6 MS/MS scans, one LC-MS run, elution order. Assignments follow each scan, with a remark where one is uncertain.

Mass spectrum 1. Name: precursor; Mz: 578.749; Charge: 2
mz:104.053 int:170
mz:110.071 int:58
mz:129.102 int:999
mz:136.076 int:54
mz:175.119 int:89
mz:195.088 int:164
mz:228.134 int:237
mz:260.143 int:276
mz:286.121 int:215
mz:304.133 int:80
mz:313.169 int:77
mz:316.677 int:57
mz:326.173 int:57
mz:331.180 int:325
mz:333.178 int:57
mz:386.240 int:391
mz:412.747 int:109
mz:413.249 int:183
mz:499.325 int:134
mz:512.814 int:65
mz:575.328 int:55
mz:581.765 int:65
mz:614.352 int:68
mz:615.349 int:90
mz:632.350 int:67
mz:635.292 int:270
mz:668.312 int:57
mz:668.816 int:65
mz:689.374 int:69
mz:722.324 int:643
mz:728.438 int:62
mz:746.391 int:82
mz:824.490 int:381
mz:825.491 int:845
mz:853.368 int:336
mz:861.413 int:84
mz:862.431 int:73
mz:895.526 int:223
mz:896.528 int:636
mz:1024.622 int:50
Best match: CSLMSGMNSAR
Probability: 0.90
Molecular formula: C43H77N15O16S3 | Calculated monoisotopic mass: 1155.4835 Da | Bonds covered: 4 of 10 | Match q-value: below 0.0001
Peak identities: 722.32 y7; 853.37 y8; 635.29 y6; 286.12 b3-H2O; 104.05 Imm-M; 175.12 y1; 304.13 b3
Likely also present: MKAPLDLPAAK (2+, m/z 577.83): 260.14 b2; 331.18 b3; 386.24 y4; 499.33 y5; 614.35 y6; 824.49 y8; 895.53 y9

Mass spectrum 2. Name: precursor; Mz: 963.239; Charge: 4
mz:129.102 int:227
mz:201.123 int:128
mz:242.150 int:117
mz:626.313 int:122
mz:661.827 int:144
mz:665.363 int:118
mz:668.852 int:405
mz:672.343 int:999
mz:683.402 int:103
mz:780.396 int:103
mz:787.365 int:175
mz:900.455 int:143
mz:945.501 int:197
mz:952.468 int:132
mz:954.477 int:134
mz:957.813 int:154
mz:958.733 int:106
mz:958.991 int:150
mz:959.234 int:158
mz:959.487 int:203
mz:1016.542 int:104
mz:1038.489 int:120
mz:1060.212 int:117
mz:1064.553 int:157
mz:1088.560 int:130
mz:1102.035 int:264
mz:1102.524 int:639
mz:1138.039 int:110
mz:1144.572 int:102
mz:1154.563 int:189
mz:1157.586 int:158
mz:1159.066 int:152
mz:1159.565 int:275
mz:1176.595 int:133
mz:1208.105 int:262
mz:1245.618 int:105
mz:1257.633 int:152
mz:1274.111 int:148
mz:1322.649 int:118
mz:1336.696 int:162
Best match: VTGTGNIHSIACPALTDASNWKLYPPNKLDPGQNTR
Probability: 0.90
Molecular formula: C168H265N49O53S | Calculated monoisotopic mass: 3848.9268 Da | Bonds covered: 12 of 35 | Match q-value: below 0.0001
Peak identities: 672.34 y6; 668.85 y12^2; 1208.11 y21^2; 959.49 parent-NH3^4 iso2; 1154.56 b12; 787.37 y7; 1336.70 y12; 959.23 parent-NH3^4 iso1; 1157.59 y20^2; 1064.55 y18^2; 1257.63 b24^2; 958.99 parent-NH3^4; 661.83 b14^2; 900.46 y8; 201.12 b2; 626.31 b13^2; 665.36 PPNKLD internal; 1322.65 b14; 1060.21 b30^3; 958.73 parent-H2O^4; 780.40 b8

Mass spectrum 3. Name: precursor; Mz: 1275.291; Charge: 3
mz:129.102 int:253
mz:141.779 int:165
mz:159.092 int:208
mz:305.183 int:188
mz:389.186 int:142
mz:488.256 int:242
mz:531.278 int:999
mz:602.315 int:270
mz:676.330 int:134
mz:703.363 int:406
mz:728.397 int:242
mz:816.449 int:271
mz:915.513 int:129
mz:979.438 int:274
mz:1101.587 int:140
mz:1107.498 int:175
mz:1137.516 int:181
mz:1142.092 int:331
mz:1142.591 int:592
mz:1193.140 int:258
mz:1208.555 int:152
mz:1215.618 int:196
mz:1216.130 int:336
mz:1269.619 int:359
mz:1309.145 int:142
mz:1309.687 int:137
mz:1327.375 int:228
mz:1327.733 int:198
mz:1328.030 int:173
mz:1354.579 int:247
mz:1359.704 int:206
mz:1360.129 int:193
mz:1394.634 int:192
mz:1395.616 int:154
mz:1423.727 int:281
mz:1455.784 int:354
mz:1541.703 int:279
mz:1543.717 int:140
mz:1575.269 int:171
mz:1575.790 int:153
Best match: KMEVSTSTDGATWFPLAATENMPKEWVITAPEGTK
Probability: 0.90
Molecular formula: C170H263N41O55S2 | Calculated monoisotopic mass: 3822.8485 Da | Bonds covered: 16 of 34 | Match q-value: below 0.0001
Peak identities: 531.28 y5; 1142.59 y21^2 iso1; 703.36 y7; 1269.62 parent-NH3^3; 1455.78 y13; 1216.13 y22^2 iso1; 1142.09 y21^2; 1541.70 b14; 979.44 b9; 816.45 y8; 602.32 y6; 129.10 y1-H2O; 488.26 b4; 728.40 y13^2; 159.09 Imm-W; 1215.62 y22^2; 1394.63 b13; 305.18 y3; 1107.50 b11; 1208.56 b12; 389.19 b3; 1101.59 y10; 676.33 b6; 915.51 y9

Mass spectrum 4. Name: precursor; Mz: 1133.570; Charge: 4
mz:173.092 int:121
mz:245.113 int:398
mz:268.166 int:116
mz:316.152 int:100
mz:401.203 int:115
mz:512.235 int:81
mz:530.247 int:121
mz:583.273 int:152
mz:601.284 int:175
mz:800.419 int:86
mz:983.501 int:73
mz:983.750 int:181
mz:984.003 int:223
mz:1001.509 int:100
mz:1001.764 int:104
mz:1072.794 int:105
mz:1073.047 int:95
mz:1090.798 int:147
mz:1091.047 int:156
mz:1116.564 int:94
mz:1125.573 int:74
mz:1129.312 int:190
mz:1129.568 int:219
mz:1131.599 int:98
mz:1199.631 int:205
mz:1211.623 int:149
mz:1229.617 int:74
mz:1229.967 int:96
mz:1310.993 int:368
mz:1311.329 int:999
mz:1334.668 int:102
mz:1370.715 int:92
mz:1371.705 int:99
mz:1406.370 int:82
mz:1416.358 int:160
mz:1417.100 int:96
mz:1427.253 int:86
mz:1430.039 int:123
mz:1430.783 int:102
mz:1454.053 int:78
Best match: ATLDEAPMAYKDGESVLDNIHETAEIVERIRPVYNFKAPE
Probability: 0.60
Other candidates: something else (0.40)
Peak identities: 1311.33 y34^3 iso1; 245.11 y2; 1310.99 y34^3; 1129.57 parent-NH3^4 iso1; 1199.63 y20^2; 1129.31 parent-NH3^4; 601.28 b6; 583.27 b6-H2O; 173.09 b2; 530.25 b5; 268.17 b3-H2O; 401.20 b4; 1334.67 y35^3; 316.15 y3; 1370.72 y23^2; 1427.25 y24^2; 512.24 b5-H2O

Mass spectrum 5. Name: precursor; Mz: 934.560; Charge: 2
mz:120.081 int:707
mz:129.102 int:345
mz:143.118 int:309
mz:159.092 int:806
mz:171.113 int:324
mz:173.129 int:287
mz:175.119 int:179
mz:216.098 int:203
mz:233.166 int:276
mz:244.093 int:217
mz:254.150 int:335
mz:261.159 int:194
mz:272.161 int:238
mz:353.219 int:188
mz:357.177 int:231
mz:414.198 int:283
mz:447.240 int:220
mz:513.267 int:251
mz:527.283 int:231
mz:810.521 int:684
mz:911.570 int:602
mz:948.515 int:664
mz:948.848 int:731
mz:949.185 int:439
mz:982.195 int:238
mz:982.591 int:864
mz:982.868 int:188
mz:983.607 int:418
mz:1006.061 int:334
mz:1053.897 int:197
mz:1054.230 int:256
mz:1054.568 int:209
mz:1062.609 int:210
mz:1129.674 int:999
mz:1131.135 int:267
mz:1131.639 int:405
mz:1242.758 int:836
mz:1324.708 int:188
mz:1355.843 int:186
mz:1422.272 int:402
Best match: VAVNEILFATPAVAAIIR
Probability: 0.90
Molecular formula: C87H146N22O23 | Calculated monoisotopic mass: 1867.0931 Da | Bonds covered: 7 of 17 | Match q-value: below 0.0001
Peak identities: 1129.67 y11; 1242.76 y12; 120.08 Imm-F; 810.52 y8; 911.57 y9; 171.11 b2; 143.12 a2; 414.20 AVNE internal; 513.27 b5; 357.18 NEI internal; 1355.84 y13; 175.12 y1

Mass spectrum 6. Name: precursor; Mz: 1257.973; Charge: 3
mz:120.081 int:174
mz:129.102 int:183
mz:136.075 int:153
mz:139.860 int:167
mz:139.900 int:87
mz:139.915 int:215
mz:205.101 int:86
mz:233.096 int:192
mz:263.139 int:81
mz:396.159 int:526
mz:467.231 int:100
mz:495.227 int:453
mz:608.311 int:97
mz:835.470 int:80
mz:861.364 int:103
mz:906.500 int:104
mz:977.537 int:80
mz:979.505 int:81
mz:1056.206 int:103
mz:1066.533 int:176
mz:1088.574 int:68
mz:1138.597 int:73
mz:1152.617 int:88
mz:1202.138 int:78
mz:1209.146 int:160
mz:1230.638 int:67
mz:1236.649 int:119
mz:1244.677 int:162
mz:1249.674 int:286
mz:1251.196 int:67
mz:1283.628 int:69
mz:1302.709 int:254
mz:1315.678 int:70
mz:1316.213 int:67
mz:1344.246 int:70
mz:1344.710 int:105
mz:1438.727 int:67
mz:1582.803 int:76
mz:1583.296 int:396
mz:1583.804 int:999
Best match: TMYVIPFCMGPLDSPLAKIGIEITDSPYVVTNMR
Probability: 0.60
Other candidates: something else (0.40)
Peak identities: 396.16 b3; 495.23 b4; 233.10 b2; 1066.53 y9; 120.08 Imm-F; 136.08 Imm-Y; 1236.65 b23-H2O^2; 467.23 a4; 608.31 b5; 1152.62 y21^2; 205.10 a2; 979.51 y8; 1582.80 y29^2

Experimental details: Sample source (organism): Akkermansia muciniphila ATCC BAA-835. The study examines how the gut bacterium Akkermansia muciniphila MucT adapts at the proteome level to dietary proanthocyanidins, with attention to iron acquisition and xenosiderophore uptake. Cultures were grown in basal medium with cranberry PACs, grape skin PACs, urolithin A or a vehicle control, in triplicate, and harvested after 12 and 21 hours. Experimental condition: strain: MucT (ATCC BAA-835); material: cells; medium: basal medium; treatment: vehicle control; time: 21 h. Proteins were subjected to digestion with trypsin. These are HCD spectra acquired on Orbitrap Exploris 480.